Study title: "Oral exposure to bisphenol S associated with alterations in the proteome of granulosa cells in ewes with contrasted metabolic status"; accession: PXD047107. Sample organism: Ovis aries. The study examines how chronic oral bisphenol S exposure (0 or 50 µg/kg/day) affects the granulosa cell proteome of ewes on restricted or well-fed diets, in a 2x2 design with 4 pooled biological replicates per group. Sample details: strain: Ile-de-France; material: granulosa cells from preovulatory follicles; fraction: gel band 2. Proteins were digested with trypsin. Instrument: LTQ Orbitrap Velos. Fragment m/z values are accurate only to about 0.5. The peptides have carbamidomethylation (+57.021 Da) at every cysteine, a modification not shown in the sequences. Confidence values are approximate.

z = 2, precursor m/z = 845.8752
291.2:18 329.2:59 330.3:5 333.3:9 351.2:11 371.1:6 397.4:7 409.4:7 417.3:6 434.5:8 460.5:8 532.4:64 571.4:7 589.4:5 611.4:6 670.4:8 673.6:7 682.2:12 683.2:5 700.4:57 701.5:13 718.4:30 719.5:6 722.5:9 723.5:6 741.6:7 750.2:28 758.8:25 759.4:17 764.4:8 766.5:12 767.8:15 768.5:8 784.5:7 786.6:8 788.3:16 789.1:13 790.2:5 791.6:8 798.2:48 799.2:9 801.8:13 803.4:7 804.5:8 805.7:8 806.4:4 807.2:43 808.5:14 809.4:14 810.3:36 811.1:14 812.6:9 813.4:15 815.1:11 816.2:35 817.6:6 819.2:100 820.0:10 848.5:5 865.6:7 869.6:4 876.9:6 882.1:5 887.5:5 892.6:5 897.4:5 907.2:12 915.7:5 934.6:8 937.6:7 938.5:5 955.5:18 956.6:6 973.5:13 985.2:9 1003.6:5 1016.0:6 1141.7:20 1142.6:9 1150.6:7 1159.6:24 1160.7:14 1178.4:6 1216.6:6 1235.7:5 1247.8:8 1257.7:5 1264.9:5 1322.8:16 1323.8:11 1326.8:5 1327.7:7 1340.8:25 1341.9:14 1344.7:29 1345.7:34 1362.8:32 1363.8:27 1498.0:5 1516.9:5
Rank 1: IFRDGEESGAYDGPR with a sodium ion in place of a proton (+21.982 Da); the site is not settled
Assignment confidence: very likely, 90%
Other contenders: n/a
Precursor neutral mass: 1689.736 Da
What each peak is:
b4	532.4
y3	329.2
y6	700.4
b12	1362.8
b6	718.4
b12 isotope	1363.8
y11	1159.6
y9-18	955.5
y11 isotope	1160.7
y9 or b9-18	973.5
b8	934.6
b5-18	571.4
y9-18 isotope	956.6
b6 isotope	719.5
b3	417.3
y5-18	611.4
b5	589.4